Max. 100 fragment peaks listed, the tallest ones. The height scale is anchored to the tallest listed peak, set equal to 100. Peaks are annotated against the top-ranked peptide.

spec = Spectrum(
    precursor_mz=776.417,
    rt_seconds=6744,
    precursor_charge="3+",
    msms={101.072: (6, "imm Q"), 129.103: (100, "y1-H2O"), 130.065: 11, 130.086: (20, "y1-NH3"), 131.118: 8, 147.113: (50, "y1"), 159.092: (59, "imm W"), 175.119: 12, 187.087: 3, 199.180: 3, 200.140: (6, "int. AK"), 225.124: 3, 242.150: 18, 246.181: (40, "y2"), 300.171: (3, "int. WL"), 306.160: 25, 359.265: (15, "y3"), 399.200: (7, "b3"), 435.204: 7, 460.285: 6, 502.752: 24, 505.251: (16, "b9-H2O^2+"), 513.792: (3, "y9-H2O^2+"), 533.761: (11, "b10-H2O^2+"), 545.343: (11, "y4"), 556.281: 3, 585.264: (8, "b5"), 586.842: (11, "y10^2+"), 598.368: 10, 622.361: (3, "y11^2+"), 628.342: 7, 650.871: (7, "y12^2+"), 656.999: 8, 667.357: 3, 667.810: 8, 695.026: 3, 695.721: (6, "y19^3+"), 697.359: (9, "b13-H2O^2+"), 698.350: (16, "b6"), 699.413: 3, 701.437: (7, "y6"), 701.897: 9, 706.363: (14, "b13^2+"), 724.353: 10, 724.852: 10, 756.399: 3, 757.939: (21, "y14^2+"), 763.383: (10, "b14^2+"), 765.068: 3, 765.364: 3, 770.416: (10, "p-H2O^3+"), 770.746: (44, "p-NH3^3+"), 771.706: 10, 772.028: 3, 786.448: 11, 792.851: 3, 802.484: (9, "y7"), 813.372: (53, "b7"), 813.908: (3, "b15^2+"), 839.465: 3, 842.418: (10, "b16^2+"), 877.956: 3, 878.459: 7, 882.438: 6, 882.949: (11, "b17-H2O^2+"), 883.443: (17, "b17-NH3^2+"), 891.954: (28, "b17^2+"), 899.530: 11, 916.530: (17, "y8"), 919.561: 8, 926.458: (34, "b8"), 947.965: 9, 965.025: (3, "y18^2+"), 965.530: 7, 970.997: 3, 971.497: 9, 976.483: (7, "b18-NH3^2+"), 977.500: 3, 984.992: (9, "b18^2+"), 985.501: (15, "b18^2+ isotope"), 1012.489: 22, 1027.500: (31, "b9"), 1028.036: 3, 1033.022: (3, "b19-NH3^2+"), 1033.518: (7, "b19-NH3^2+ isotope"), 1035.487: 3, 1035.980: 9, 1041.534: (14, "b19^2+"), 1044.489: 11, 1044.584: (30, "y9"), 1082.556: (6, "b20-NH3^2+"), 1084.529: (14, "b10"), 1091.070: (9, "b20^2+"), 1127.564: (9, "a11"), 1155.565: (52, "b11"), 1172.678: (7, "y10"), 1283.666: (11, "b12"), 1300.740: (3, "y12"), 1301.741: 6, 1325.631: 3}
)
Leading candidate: (ac)-AERGELDLTGAKQNTGVWLVK
Confidence: 99%
Modified residues: acetylation on the N-terminus
Monoisotopic mass: 2326.2281 Da
Share of listed intensity explained: 72%
Protein match: General transcription factor IIF subunit 2 (GTF2F2, P13984)
Location: 2-22
Precursor neutral mass: 2326.229 Da
Order not shown by the fragments: A1-E2, G4-E5

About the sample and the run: Origin (species): Homo sapiens. Recorded for this sample: strain: K562; material: cytoplasmic fraction; extract: total protein; method: nanoLC-MS/MS Q Exactive Plus, data-dependent. For digestion, trypsin was used. Peptide fragmentation: HCD.